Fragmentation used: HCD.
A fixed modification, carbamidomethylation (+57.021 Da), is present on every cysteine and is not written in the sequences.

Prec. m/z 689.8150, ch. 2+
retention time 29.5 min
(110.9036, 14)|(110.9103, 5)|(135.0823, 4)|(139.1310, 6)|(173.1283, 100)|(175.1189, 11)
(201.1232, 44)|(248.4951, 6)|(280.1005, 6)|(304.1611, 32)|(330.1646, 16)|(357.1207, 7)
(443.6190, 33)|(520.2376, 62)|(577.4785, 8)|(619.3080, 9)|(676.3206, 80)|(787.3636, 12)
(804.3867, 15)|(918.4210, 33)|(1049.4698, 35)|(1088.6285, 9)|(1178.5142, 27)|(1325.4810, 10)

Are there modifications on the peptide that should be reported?
No, there is none to report.

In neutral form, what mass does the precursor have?
Neutral mass: 1377.615 Da; formula: (m/z − 1.00728) × 2.

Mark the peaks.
[(173.13, "a2"), (175.12, "y1"), (201.12, "b2"), (304.16, "y2"), (330.16, "b3"), (520.24, "y4"), (619.31, "y5"), (676.32, "y6"), (787.36, "y7-NH3"), (804.39, "y7"), (918.42, "y8"), (1049.47, "y9"), (1178.51, "y10")]

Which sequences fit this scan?
  SLEMNQGVSEER [firm]

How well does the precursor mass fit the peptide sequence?
Calculated m/z: 689.8170; error: -2.9 ppm.

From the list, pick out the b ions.
b2 and b3.

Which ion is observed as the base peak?
m/z 173.1283: a2, the first 2 residues (SL), charge 1+, minus CO.

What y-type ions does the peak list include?
y1, y2, y4, y5, y6, y7, y8, y9 and y10.